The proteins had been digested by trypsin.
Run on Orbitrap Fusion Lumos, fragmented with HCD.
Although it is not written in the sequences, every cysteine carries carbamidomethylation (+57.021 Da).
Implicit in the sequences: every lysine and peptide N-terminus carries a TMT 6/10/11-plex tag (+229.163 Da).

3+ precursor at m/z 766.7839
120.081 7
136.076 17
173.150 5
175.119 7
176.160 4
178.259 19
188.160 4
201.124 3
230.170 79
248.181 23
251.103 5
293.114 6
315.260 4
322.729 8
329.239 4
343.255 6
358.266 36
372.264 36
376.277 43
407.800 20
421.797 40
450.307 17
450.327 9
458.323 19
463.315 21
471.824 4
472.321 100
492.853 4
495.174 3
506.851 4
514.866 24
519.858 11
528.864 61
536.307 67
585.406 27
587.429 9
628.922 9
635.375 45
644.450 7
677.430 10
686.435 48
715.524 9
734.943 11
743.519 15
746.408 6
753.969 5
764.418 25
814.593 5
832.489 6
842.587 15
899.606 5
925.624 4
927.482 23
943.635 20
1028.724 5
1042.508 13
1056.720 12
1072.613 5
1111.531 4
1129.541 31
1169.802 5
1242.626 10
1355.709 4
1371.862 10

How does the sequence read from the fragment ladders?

The precursor at m/z 766.7839 with charge 3+ has a neutral mass of 2297.330 Da.

y series, C-terminal residue first, counted from water plus a proton (19.018):
y1 376.277: +357.259 = K(+229.16)
y2 536.307: +160.030 = C(+57.02)
y3 635.375: +99.068 = V
y4 764.418: +129.043 = E
y5 927.482: +163.064 = Y
y6 1042.508: +115.026 = D
y7 1129.541: +87.033 = S
y8 1242.626: +113.085 = L/I
y9 1355.709: +113.083 = L/I
Delta mass, final y ion to intact peptide (MH+): 942.63 = a gap that this step does not resolve

The b ladder begins at 1.007 (a proton) and is read from the N-terminus:
b1 587.429: +586.422 = K(+229.16) with the terminal +229.16
b2 644.450: +57.021 = G
b3 743.519: +99.069 = V
b4 842.587: +99.068 = V
b5 943.635: +101.048 = T
b6 1056.720: +113.085 = L/I
b7 1169.802: +113.082 = L/I
b9 1371.862: +202.060 = a gap, perhaps A + M, or D + S

The matched peptide reads KGVVTLLSDYEVCK and has a calculated mass of 2297.327 Da. The ladders do not distinguish L from I.

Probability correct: 0.99
Identified fragments: Imm-Y 136.08 | internal-VT 201.12 | cleaved tag 230.17 | internal-YE 293.11 | b2^2 322.73 | y1-H2O 358.27 | b3^2 372.26 | y1 376.28 | b4^2 421.80 | b5-H2O^2 463.32 | b5^2 472.32 | internal-SDYE 495.17 | b6-H2O^2 519.86 | b6^2 528.86 | y2 536.31 | b7^2 585.41 | b1 587.43 | b8^2 628.92 | y3 635.38 | b2 644.45 | b9-H2O^2 677.43 | b9^2 686.44 | a3 715.52 | b3 743.52 | y4-H2O 746.41 | y4 764.42 | a4 814.59 | b11^2 832.49 | b4 842.59 | b5-H2O 925.62 | y5 927.48 | b5 943.64 | a6 1028.72 | y6 1042.51 | b6 1056.72 | y7-H2O 1111.53 | y7 1129.54 | b7 1169.80 | y8 1242.63 | y9 1355.71 | b9 1371.86